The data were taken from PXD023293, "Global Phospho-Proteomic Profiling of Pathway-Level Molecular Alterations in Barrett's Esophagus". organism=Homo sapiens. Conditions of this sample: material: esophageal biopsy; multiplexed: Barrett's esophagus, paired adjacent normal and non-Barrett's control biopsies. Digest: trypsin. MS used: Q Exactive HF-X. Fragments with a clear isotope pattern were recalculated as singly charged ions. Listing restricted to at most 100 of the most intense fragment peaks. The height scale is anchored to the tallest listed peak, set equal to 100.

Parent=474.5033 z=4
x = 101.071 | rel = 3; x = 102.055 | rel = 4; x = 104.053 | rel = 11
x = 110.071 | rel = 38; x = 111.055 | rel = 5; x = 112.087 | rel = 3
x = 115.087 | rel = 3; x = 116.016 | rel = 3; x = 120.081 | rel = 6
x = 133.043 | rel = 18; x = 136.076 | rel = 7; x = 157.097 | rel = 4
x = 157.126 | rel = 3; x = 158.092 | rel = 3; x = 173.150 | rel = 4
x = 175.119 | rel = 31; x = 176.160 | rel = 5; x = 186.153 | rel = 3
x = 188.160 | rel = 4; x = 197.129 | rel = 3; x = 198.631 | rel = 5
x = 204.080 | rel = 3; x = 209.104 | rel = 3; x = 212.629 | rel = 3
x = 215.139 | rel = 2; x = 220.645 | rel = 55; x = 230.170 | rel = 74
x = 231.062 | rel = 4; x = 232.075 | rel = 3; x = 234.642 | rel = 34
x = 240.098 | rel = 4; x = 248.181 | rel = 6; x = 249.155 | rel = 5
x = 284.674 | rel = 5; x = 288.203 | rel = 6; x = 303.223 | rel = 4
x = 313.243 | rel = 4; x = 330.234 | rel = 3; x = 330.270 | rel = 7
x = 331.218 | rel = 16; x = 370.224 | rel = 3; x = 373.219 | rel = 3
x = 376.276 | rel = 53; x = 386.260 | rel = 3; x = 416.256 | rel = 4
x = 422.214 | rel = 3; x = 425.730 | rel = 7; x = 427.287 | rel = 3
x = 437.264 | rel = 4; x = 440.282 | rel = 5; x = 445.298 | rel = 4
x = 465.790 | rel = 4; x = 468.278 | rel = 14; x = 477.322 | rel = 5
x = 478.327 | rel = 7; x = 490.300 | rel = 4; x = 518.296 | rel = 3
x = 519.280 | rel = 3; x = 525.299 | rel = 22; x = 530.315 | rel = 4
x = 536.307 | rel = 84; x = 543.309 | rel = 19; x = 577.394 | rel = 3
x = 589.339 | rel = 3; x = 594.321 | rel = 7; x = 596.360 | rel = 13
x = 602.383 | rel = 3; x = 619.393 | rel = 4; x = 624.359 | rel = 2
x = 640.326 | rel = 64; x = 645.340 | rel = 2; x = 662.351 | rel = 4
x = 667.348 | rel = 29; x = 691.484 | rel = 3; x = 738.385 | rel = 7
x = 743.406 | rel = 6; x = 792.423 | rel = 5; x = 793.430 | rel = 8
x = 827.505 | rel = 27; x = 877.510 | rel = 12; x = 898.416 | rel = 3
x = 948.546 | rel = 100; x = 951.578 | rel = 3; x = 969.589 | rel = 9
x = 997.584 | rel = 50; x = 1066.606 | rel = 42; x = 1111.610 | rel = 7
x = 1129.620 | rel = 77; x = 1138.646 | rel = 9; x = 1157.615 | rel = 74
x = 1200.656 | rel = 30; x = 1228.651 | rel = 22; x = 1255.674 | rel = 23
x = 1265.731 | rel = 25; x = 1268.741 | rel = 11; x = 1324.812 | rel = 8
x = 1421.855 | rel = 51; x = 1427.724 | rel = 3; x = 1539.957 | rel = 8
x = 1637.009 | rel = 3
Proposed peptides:
  [+229.1629]-THGN[+0.9840]K[+229.1629]C[+57.0215]AMC[+57.0215]K[+229.1629]	confident
Matched intensity: 54%
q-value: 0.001
Protein match: Serine protease inhibitor Kazal-type 5 (SPINK5, Q9NQ38)
Position in protein: 660-669
Precursor neutral mass: 1893.984 Da
Order not fixed by the main ion series: none
Peak identities:
376.276 y(1)
536.307 y(2)
667.348 y(3)
738.385 y(4)
898.416 y(5)
1255.674 y(6)
1427.724 y(8)
331.218 b(1)
468.278 b(2)
234.642 b(2)++
525.299 b(3)
640.326 b(4)
997.584 b(5)
1157.615 b(6)
1228.651 b(7)
518.296 y(2)-H2O
519.280 y(2)-NH3
303.223 a(1)
440.282 a(2)
969.589 a(5)
1129.620 a(6)
1200.656 a(7)
530.315 int. GN[+0.9840]K[+229.1629]
104.053 imm(M)
110.071 imm(H)
133.043 imm(C(cam))
230.170 cleaved tag